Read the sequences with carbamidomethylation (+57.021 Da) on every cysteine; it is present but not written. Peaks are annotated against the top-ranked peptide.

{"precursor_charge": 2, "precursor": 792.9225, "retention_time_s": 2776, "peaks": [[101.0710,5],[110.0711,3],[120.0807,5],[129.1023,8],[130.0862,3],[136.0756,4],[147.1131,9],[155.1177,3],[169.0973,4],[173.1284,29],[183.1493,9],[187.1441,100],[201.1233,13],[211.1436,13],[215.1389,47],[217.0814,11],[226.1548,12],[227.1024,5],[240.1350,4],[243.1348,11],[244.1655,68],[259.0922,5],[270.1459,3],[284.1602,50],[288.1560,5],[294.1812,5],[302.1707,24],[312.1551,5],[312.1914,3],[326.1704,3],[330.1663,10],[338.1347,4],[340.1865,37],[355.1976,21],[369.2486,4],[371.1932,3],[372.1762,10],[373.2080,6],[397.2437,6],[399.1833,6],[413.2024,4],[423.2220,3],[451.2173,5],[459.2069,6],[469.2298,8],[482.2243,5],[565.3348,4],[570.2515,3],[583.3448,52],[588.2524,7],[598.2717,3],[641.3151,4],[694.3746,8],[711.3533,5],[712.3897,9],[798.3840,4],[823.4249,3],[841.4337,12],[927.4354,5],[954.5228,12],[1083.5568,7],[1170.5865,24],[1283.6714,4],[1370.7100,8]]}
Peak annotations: 147.1131 is y1; 244.1655 is y2; 373.2080 is y3; 583.3448 is y5; 712.3897 is y6; 841.4337 is y7; 954.5228 is y8; 1083.5568 is y9; 1170.5865 is y10; 1283.6714 is y11; 1370.7100 is y12; 215.1389 is b2; 302.1707 is b3; 129.1023 is y1-H2O; 130.0862 is y1-NH3; 226.1548 is y2-H2O; 355.1976 is y3-H2O; 565.3348 is y5-H2O; 694.3746 is y6-H2O; 823.4249 is y7-H2O; 284.1602 is b3-H2O; 397.2437 is b4-H2O; 187.1441 is a2; 173.1284 is internal-LS-CO; 183.1493 is internal-PL-CO; 201.1233 is internal-LS; 211.1436 is internal-PL; 217.0814 is internal-SE; 227.1024 is internal-EP; 243.1348 is internal-EL; 259.0922 is internal-EE; 270.1459 is internal-SIS-H2O; 288.1560 is internal-SIS; 312.1551 is internal-ISE-H2O; 330.1663 is internal-ISE; 340.1865 is internal-EPL; 372.1762 is internal-ELE; 459.2069 is internal-SELE; 469.2298 is internal-LEEP
Best candidate: TLSISELEEPLEPK, 99%
PTMs: none; Error: +0.6 ppm; Bonds covered: 11 of 13; Observed mass: 1583.830 Da; Residues whose order the peaks leave open: T1-L2, P10-L11

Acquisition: Recorded for this sample: run type: standard. The fragmentation method was HCD. The sample consists of synthetic peptides.